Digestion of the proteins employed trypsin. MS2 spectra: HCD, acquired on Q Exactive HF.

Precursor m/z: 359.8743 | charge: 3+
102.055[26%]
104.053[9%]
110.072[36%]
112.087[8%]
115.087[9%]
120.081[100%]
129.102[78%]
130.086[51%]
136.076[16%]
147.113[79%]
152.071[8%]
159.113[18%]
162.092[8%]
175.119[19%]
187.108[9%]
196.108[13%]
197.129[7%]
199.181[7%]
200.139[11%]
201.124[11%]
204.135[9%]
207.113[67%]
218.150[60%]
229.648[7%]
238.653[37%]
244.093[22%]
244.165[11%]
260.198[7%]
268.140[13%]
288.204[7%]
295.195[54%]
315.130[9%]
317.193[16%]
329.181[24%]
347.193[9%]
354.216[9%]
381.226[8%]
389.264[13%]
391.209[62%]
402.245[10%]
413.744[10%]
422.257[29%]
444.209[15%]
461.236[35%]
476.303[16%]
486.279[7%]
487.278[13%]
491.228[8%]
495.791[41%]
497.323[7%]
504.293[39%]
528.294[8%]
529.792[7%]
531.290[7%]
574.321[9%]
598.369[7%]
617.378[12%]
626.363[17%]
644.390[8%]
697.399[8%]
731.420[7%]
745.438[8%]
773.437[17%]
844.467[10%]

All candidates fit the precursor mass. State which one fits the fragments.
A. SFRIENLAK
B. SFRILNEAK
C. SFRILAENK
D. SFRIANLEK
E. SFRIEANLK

B - SFRILNEAK. How many b and y ions does each candidate match? 8 for A, 12 for B, 9 for C, 7 for D and 8 for E.

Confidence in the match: almost certain
Annotated peaks: 147.11 is y1, 218.15 is y2, 347.19 is y3, 461.24 is y4, 574.32 is y5, 422.26 is y7 2+, 495.79 is y8 2+, 391.21 is b3, 196.11 is b3 2+, 504.29 is b4, 617.38 is b5, 731.42 is b6, 129.10 is y1-H2O, 130.09 is y1-NH3, 200.14 is y2-H2O, 201.12 is y2-NH3, 329.18 is y3-H2O, 444.21 is y4-NH3, 413.74 is y7-NH3 2+, 487.28 is y8-NH3 2+, 486.28 is b4-H2O, 207.11 is a2, 244.09 is int(NE), 315.13 is int(NEA), 497.32 is int(RILN), 102.06 is imm. E, 112.09 is imm. R-NH3, 120.08 is imm. F